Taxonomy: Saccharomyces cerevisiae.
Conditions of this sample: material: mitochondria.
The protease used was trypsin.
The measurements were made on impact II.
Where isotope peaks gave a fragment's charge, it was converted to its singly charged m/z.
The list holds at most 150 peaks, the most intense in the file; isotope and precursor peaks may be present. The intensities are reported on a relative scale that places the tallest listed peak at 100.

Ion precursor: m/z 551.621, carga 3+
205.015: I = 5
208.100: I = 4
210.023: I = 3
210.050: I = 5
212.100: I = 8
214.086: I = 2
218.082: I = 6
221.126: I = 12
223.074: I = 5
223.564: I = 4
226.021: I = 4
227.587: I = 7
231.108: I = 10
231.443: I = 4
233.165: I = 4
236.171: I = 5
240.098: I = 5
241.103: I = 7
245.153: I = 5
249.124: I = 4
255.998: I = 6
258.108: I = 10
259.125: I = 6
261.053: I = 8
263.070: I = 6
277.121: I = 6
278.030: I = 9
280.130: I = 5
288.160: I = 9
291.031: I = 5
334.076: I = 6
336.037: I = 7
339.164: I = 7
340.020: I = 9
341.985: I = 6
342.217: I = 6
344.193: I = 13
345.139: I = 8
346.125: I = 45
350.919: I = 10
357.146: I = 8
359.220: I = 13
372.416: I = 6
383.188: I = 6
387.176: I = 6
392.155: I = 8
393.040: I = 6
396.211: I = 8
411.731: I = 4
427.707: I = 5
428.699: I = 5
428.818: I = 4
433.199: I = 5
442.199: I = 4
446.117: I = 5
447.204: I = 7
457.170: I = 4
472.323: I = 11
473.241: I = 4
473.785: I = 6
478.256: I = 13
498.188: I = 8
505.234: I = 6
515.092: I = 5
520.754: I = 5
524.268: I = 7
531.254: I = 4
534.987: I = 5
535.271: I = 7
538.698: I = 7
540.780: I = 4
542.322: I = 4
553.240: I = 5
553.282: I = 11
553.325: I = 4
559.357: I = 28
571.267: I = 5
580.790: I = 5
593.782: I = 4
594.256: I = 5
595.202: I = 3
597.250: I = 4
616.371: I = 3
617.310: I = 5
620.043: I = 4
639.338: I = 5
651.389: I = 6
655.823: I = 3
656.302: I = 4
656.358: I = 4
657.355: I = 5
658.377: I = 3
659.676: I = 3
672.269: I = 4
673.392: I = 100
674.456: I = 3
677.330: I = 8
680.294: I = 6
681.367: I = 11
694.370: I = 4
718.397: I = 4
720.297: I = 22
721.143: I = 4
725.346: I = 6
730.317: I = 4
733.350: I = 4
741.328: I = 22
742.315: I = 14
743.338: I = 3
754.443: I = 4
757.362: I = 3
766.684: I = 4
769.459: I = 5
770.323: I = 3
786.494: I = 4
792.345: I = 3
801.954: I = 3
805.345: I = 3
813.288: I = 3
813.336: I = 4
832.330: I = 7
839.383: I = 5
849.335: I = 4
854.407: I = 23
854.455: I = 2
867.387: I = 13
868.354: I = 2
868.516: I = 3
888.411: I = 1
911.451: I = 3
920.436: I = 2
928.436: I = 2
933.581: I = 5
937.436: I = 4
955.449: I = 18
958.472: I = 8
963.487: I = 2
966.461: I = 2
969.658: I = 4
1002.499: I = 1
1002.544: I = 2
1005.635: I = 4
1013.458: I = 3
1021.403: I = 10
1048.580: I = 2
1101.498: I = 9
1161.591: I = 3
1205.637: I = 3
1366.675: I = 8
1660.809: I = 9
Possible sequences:
1. STSVTEDFINSILAR | 90%
Modifications: none
Calculated monoisotopic mass: 1651.8417 Da
Matched intensity: 25%
Bonds covered: 6 of 14
Source protein: Small ribosomal subunit protein mS46 (RSM28, Q03430)
Location: 15-29
Precursor neutral mass: 1651.841 Da
Specificity: one end was not made by the enzyme
Residues whose order the peaks leave open: S1-E6, I12-R15
Matched peaks: y6 = 673.392; int TED = 346.125; y5 = 559.357; b7 = 720.297; b8 = 867.387; y4 = 472.323; b3-H2O = 258.108; y3-NH3 = 342.217; y10-NH3++ = 580.790; y7-NH3 = 769.459; y5-NH3 = 542.322; y7 = 786.494; y9 = 1048.580